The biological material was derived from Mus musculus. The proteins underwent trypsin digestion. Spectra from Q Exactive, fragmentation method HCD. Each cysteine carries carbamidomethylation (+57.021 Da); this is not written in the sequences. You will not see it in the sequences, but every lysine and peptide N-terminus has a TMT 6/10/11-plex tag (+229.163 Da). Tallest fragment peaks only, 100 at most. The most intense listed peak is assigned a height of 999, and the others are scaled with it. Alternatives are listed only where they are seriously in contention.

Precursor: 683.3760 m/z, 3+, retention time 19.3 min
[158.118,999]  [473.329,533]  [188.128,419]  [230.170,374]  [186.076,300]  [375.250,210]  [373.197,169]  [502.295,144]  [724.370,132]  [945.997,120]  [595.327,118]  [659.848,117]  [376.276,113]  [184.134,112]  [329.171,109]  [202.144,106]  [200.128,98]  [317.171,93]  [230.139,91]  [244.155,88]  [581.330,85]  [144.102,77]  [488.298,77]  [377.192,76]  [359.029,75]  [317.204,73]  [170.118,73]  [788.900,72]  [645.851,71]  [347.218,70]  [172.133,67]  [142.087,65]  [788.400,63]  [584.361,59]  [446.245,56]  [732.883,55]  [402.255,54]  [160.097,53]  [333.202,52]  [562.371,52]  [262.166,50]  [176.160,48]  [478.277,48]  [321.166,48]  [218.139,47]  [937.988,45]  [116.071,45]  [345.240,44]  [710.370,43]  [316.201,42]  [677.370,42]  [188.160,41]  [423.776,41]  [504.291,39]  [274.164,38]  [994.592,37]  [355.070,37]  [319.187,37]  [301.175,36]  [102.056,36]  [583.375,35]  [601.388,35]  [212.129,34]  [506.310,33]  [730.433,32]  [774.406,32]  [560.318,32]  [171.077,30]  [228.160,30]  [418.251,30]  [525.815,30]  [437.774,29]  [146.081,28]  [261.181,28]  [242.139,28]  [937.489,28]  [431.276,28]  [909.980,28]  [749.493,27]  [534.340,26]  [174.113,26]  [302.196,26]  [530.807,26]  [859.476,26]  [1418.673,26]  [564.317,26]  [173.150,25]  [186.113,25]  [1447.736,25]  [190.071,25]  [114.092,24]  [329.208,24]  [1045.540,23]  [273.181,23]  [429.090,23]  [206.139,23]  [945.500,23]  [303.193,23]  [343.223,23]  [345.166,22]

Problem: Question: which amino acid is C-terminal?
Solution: Residue: lysine (K).

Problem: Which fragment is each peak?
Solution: 376.28 = y1; 473.33 = y2; 601.39 = y3; 730.43 = y4; 859.48 = y5; 1045.54 = y7; 317.20 = b1; 446.25 = b2; 402.26 = b3 2+; 437.77 = b4 2+; 502.30 = b5 2+; 530.81 = b6 2+; 595.33 = b7 2+; 659.85 = b8 2+; 1447.74 = b9; 724.37 = b9 2+; 788.40 = b10 2+; 583.38 = y3-H2O; 584.36 = y3-NH3; 418.25 = a2; 677.37 = parent-H2O 3+; 102.06 = E immonium; 230.17 = whole tag; 788.90 = b10 2+ isotope

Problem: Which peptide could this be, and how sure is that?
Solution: SEKAEGEEEQPK [99%]

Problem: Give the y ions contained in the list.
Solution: y1, y2, y3, y4, y5 and y7.

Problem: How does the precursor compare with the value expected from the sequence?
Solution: Computed m/z 683.3753, giving +1.0 ppm error.

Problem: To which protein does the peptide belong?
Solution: Protein XRP2 (Rp2, Q9EPK2), residues 11 to 22.